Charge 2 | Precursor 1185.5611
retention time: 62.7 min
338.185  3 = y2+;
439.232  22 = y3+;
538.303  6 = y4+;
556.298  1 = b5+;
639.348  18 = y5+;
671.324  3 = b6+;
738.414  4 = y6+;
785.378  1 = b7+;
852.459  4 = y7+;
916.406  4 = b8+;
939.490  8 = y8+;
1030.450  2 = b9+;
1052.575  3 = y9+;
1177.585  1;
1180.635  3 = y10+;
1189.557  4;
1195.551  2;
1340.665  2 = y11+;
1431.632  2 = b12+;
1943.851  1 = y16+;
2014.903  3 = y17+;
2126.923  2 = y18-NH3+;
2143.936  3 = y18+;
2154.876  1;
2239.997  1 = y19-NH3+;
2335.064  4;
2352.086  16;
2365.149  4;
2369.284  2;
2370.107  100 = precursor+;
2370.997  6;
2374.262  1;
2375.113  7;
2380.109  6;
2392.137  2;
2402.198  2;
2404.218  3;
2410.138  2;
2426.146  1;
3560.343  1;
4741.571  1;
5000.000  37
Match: LIEAEDNMNC[Carbamidomethyl]QLSNVTVTYR [99%]
Modified residues: carbamidomethylation on C10
Elemental formula: C98H160N28O36S2
Matched intensity: 65%
Bonds covered: 17 of 19
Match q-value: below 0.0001
Neutral mass: 2369.108 Da

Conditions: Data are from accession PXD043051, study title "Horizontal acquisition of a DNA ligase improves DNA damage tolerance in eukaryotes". The sample under study is from Adineta vaga. Conditions of this sample: material: whole animal soluble protein extract. Digestion: trypsin. These spectra were measured on timsTOF Pro.